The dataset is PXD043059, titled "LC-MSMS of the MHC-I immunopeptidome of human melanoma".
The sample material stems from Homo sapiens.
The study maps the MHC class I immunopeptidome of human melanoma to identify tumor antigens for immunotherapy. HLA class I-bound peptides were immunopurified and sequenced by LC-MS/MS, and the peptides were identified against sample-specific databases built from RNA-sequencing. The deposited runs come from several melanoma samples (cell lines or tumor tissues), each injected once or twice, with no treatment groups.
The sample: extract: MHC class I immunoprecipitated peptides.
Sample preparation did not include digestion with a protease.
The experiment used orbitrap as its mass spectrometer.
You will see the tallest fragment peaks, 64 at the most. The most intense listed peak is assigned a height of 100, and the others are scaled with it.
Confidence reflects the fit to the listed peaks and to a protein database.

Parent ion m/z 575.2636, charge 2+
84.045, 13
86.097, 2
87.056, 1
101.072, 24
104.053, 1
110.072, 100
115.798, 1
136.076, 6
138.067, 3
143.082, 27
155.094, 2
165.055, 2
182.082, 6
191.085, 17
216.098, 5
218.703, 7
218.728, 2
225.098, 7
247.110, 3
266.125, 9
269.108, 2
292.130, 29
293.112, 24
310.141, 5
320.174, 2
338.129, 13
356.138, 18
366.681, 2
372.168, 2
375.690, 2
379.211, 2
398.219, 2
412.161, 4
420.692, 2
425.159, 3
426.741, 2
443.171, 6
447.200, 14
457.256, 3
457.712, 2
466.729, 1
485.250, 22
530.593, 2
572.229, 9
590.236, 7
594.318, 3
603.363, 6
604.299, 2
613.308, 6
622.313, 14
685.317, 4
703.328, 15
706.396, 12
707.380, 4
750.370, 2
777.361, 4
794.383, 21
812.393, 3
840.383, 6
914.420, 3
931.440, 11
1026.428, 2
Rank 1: SMHSFLHQY, 99%
PTMs: none
Molecular formula: C52H72N14O14S
Calculated monoisotopic mass: 1148.5073 Da
Error: +4.6 ppm
Bond coverage: 7 of 8
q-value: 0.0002
Observed mass: 1148.513 Da
Order not fixed by the main ion series: S1-M2
Ion assignments: 84.045 = imm. Q-NH3; 86.097 = imm. L/I; 101.072 = imm. Q; 104.053 = imm. M; 110.072 = imm. H; 136.076 = imm. Y; 182.082 = y1; 191.085 = a2; 225.098 = internal HS; 266.125 = internal HQ; 269.108 = internal MH; 292.130 = y2-H2O; 293.112 = y2-NH3; 310.141 = y2; 338.129 = b3-H2O; 356.138 = b3; 372.168 = internal HSF; 379.211 = internal LHQ; 398.219 = internal FLH; 420.692 = b7(2+); 425.159 = b4-H2O; 443.171 = b4; 447.200 = y3; 457.712 = y7-NH3(2+); 485.250 = internal HSFL; 572.229 = b5-H2O; 590.236 = b5; 685.317 = b6-H2O; 703.328 = b6; 777.361 = y6-NH3; 794.383 = y6; 812.393 = a7; 840.383 = b7; 914.420 = y7-NH3; 931.440 = y7